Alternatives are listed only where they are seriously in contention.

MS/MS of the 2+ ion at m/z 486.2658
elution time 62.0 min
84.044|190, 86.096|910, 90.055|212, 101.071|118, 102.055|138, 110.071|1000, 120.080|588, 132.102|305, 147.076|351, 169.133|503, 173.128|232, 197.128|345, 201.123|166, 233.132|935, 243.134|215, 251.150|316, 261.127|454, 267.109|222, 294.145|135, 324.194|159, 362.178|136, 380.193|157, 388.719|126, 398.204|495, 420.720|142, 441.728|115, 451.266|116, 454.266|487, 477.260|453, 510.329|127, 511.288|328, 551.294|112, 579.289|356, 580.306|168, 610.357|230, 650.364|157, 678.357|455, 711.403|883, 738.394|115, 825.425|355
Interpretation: M[Oxidation]LTVLHEI
Confidence: 99%
Not ruled out: none
Modifications: oxidation on M1
Bond coverage: 5 of 7
Observed mass: 970.517 Da
Peak labels: immonium H at 110.071; a2 at 233.132; immonium L/I at 86.096; y6 at 711.403; y3 at 398.204; precursor-64(2+) at 454.266; b2 at 261.127; precursor-18(2+) at 477.260; b2-64 at 197.128; y4 at 511.288; int(LH) at 251.150; y1 at 132.102; int(TV-28) at 173.128; y5 at 610.357; int(HE) at 267.109; y2-18 at 243.134; immonium E-18 at 84.044; int(TV) at 201.123; y3-18 at 380.193; b7(2+) at 420.720; immonium E at 102.055; b3 at 362.178; b5-64 at 510.329; int(TVLH) at 451.266

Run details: Organism(s): Homo sapiens. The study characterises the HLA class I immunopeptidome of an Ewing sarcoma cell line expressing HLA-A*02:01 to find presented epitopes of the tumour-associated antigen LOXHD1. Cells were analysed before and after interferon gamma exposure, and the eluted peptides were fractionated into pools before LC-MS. Recorded for this sample: run type: fraction series; strain: SK-N-MC expressing HLA-A*02:01; material: cells; health: Ewing sarcoma; treatment: interferon gamma; dose: 100 IU/mL; time: 24 h; extract: HLA class I peptides (bb7.2 immunoprecipitation); fraction: 6. Data were acquired on peptides that had not been treated with a protease. Precursors were fragmented using HCD; instrument: Orbitrap Fusion.